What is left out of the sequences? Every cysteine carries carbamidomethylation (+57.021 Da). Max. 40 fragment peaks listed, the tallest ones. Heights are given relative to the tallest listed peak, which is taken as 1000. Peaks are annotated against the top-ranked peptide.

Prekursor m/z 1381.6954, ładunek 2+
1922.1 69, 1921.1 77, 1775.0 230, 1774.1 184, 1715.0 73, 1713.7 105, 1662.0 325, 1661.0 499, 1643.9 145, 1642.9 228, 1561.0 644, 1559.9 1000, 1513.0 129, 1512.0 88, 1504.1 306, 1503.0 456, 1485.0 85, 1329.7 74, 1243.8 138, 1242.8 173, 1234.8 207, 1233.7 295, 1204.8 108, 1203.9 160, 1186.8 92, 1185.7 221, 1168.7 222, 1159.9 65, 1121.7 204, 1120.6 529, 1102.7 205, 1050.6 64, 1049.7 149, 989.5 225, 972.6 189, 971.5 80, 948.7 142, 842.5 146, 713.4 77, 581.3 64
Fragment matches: -
Peptide call: unidentified
Observed mass: 2761.376 Da

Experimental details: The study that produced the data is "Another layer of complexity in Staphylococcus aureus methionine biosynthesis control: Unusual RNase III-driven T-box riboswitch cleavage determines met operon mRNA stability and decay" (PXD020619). The material is from Staphylococcus aureus subsp. aureus str. Newman. Experimental condition: strain: Newman; material: cells; medium: chemically defined medium without methionine; treatment: methionine addition after methionine deprivation; dose: 10 mM methionine; time: 240 min after methionine addition; method: Orbitrap Elite, label-free. The proteins were cleaved with trypsin. The fragments were produced by CID. Fragment tolerance: 0.5 m/z.